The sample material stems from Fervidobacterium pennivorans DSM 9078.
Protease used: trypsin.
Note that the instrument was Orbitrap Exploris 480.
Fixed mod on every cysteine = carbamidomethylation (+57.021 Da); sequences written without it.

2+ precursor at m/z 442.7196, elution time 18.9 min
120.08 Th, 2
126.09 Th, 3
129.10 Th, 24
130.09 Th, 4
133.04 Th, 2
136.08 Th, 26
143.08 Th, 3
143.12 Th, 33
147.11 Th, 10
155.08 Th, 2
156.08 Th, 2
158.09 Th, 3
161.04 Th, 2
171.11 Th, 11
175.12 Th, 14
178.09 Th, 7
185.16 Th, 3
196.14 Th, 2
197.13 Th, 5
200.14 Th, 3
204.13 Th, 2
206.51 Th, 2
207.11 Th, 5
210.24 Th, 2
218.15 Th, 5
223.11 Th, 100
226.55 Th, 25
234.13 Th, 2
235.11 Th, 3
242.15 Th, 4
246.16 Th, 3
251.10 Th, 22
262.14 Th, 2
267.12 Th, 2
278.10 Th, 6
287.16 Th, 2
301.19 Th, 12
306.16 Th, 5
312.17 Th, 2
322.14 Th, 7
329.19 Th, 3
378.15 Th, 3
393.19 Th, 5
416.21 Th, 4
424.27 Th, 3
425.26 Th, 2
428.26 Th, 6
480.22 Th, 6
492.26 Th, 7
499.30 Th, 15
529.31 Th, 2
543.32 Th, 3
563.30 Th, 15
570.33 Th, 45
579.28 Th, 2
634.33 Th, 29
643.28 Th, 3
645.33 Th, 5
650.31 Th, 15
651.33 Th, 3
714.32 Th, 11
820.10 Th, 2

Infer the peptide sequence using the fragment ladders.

Precursor m/z = 442.7196, charge = 2+, neutral mass = 883.425 Da.

y ions: C-terminus first, starting mass water plus a proton (19.018):
y1 175.12: +156.10 = R
y2 246.16: +71.04 = A
y3 393.19: +147.03 = M(+15.99)
y4 492.26: +99.07 = V
y5 563.30: +71.04 = A
y6 634.33: +71.03 = A
The last y ion falls 250.10 short of MH+, which corresponds to a gap that fits S + Y (order open)

With a proton (1.007) as the starting point, the b ladder from the N-terminus reads:
b2 251.10: +250.09 = a gap that fits S + Y (order open)
b3 322.14: +71.04 = A

Reading, N- to C-terminus: {250.09}AAVM[Oxidation]AR (unresolved stretches are given as masses).

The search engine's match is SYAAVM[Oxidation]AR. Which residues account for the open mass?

The gap of 250.09 is SY, calculated 250.095.
The peptide's calculated mass is 883.422 Da.

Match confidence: 0.99
Matched peaks: {"136.08": "immonium Y", "143.08": "int(AA)", "143.12": "int(AV-CO)", "158.09": "y1-NH3", "171.11": "int(AV)", "175.12": "y1", "207.11": "int(YA-CO)", "223.11": "a2", "235.11": "int(YA)", "242.15": "int(AAV)", "246.16": "y2", "251.10": "b2", "322.14": "b3", "329.19": "y3-CH4SO", "393.19": "y3", "428.26": "y4-CH4SO", "492.26": "y4", "499.30": "y5-CH4SO", "563.30": "y5", "570.33": "y6-CH4SO", "634.33": "y6"}